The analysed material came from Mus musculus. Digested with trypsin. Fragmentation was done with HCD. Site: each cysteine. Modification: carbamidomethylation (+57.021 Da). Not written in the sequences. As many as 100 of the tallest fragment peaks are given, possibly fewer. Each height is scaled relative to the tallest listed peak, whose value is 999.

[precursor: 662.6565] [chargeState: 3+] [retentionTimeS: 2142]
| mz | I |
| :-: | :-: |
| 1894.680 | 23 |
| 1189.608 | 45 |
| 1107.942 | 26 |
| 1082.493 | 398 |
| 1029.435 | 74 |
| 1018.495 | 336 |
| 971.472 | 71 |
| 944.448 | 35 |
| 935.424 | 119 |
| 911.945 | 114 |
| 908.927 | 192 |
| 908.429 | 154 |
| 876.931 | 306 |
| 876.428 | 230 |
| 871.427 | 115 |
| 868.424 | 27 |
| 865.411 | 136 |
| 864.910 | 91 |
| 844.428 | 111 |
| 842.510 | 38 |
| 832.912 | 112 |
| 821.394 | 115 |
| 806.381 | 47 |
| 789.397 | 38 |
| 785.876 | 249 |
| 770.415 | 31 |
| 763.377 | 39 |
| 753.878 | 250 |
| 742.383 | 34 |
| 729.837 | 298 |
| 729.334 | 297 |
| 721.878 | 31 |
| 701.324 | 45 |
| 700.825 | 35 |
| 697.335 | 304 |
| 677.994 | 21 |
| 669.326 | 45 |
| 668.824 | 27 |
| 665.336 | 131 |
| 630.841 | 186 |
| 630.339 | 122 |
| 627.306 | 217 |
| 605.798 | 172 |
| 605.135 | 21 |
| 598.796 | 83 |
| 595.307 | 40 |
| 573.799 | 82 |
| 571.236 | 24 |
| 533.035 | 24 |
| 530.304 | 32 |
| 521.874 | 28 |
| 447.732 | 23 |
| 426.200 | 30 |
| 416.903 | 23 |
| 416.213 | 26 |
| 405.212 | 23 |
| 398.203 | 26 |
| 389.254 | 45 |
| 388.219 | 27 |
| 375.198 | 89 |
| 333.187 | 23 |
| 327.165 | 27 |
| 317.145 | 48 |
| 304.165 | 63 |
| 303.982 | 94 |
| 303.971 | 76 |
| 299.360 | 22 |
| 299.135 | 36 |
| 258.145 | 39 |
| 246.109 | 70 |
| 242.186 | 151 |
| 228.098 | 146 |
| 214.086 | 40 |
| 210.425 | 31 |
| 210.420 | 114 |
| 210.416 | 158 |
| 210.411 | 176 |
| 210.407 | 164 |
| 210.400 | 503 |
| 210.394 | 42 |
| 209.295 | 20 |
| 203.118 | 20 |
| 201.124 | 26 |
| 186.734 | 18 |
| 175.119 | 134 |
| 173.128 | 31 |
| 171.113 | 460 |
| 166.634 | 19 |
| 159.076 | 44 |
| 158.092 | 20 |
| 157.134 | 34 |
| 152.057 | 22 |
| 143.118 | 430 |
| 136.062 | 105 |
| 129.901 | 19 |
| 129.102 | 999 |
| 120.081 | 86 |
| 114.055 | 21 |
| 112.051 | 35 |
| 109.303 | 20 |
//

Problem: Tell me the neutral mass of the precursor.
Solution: The m/z less the proton mass (1.00728), all multiplied by 3, is 1984.948 Da.

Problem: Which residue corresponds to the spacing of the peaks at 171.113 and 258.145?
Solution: Difference 87.032, in line with serine (S) (residue mass 87.032).

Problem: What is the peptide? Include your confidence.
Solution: VASSALGM(+15.99)GPQHAM(+15.99)QIAER
Conf.: 99%
Next best: none

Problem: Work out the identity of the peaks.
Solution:
175.119,y1
304.165,y2
375.198,y3
763.377,y6
971.472,y8
598.796,y10²⁺
627.306,y11²⁺
700.825,y12²⁺
729.334,y13²⁺
785.876,y14²⁺
821.394,y15²⁺
864.910,y16²⁺
908.429,y17²⁺
171.113,b2
258.145,b3
416.213,b5
806.381,b16²⁺
158.092,y1-NH3
770.415,y7-CH4SO
1189.608,y11-CH4SO
595.307,y11-CH4SO²⁺
668.824,y12-CH4SO²⁺
697.335,y13-CH4SO²⁺
753.878,y14-CH4SO²⁺
789.397,y15-CH4SO²⁺
832.912,y16-CH4SO²⁺
876.428,y17-CH4SO²⁺
935.424,y18-NH3²⁺
327.165,b4-H2O
398.203,b5-H2O
143.118,a2
388.219,a5
228.098,int(ASS-H2O)
246.109,int(ASS)
317.145,int(ASSA)
701.324,y12²⁺ M+1
729.837,y13²⁺ M+1
865.411,y16²⁺ M+1
876.931,y17-CH4SO²⁺ M+1
908.927,y17²⁺ M+1
Likely co-fragmented peptide: IKFEM(+15.99)EQNLR/2 at m/z 662.34, with b2 242.186, b3 389.254, y4 530.304, b5 665.336, y8 1082.493